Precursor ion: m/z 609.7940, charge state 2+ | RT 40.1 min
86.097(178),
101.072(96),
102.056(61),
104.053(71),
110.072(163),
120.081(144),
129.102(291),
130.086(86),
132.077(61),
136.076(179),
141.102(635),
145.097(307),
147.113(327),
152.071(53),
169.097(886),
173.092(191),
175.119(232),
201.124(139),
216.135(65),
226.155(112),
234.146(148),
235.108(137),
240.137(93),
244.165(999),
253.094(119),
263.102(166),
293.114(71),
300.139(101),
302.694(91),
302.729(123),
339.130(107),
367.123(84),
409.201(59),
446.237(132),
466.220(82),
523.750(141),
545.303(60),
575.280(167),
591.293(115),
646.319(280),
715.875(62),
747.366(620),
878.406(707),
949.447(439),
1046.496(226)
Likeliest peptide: TAPAMTAEAAER
Estimated probability: 0.99
Modifications: none; Chemical formula: C49H83N15O19S; Mass error: +2.0 ppm; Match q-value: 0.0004; Protein match: Plasma membrane calcium-transporting ATPase mca-1 (mca-1, G5EFR6); Residues: 1162-1173; Organism: Caenorhabditis elegans; Neutral mass: 1217.573 Da
Peak identities: [(102.056, "Imm-E"), (104.053, "Imm-M"), (145.097, "a2"), (173.092, "b2"), (175.119, "y1"), (240.137, "APA internal"), (300.139, "PAM internal"), (446.237, "y4"), (466.220, "y9-H2O++"), (523.750, "y10++"), (575.280, "y5"), (646.319, "y6"), (747.366, "y7"), (878.406, "y8"), (949.447, "y9"), (1046.496, "y10")]

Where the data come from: Organisms in this study: Caenorhabditis elegans and Homo sapiens. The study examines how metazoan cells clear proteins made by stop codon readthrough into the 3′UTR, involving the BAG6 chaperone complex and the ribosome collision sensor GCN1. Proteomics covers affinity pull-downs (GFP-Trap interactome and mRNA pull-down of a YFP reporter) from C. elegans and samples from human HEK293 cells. The enzyme used for digestion was trypsin. Mass spectrometer Q Exactive HF, fragmentation HCD.